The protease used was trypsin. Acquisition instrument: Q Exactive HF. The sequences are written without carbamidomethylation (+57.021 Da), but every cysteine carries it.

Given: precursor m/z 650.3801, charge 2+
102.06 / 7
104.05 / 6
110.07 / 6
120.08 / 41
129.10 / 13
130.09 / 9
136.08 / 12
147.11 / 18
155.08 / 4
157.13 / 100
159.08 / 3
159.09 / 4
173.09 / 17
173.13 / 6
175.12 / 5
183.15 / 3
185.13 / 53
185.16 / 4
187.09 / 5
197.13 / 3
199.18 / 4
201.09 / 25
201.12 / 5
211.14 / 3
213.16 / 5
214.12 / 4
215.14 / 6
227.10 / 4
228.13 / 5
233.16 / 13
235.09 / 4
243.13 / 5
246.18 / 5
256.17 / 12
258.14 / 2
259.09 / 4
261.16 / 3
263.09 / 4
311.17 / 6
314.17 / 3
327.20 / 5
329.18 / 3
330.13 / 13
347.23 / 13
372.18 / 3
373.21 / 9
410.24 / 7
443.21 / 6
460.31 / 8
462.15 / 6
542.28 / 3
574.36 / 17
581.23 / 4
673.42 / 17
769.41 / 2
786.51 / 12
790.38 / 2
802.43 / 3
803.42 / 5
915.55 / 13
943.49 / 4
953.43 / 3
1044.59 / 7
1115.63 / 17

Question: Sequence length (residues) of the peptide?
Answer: The peptide is 12 residues long.

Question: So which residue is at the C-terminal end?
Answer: Residue: lysine (K).

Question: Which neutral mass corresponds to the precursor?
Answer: 1298.746 Da, found by subtracting 1.00728 from the m/z and multiplying the difference by 2.

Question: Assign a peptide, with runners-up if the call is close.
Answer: AIAEELVNLTVK (prob. 99%)

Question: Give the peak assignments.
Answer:
m/z 102.06: E immonium
m/z 129.10: y1-H2O
m/z 130.09: y1-NH3
m/z 147.11: y1
m/z 157.13: a2
m/z 173.09: int AE-CO
m/z 185.13: b2
m/z 185.16: int LV-CO
m/z 197.13: int LT-H2O
m/z 201.09: int AE
m/z 213.16: int LV
m/z 214.12: int VN
m/z 215.14: int LT
m/z 228.13: int NL
m/z 243.13: int EL
m/z 246.18: y2
m/z 256.17: b3
m/z 259.09: int EE
m/z 311.17: int NLT-H2O
m/z 314.17: int IAE
m/z 327.20: int LVN
m/z 329.18: int NLT
m/z 330.13: int AEE
m/z 347.23: y3
m/z 372.18: int EEL
m/z 443.21: int IAEE
m/z 460.31: y4
m/z 574.36: y5
m/z 673.42: y6
m/z 786.51: y7
m/z 915.55: y8
m/z 1044.59: y9
m/z 1115.63: y10

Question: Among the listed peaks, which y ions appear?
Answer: y1, y2, y3, y4, y5, y6, y7, y8, y9 and y10.

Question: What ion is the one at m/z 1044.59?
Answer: m/z 1044.59 is labelled y9, which refers to the last 9 residues (EELVNLTVK), charge 1+.

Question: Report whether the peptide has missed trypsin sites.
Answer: None.

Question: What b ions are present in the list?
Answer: b2 and b3.